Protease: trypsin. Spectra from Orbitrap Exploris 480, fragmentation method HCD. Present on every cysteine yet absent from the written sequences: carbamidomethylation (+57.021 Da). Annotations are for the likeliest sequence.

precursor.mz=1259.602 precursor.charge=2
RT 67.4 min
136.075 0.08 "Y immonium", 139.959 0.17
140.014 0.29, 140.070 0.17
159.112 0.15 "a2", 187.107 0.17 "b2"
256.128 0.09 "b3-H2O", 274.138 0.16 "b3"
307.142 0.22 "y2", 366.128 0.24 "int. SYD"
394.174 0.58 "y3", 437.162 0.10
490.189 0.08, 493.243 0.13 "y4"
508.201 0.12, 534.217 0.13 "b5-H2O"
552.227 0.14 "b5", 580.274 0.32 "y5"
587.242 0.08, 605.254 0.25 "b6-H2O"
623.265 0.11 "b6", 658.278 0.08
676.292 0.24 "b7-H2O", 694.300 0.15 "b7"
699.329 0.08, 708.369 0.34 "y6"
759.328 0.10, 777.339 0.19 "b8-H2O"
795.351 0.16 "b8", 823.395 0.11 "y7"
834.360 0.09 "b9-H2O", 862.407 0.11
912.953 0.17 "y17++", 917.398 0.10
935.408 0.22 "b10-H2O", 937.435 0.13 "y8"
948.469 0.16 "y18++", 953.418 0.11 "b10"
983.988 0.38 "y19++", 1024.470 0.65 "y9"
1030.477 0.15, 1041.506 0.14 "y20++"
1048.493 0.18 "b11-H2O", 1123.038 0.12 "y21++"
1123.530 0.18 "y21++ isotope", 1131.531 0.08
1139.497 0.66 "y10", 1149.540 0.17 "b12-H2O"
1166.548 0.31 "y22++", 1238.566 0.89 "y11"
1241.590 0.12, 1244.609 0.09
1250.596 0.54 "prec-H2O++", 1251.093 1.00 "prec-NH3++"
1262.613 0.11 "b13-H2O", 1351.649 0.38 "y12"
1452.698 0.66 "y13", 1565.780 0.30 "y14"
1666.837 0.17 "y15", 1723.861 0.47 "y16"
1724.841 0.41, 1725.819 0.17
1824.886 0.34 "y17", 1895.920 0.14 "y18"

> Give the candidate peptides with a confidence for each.
SVSYDAATGTLTIVDSNDKSVSCK, 0.99

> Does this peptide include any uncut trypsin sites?
Cleavage did not occur after K19; the total is 1.

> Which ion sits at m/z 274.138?
The ion b3 accounts for m/z 274.138: the first 3 residues (SVS), charge 1+.

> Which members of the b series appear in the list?
b2, b3, b5, b6, b7, b8 and b10.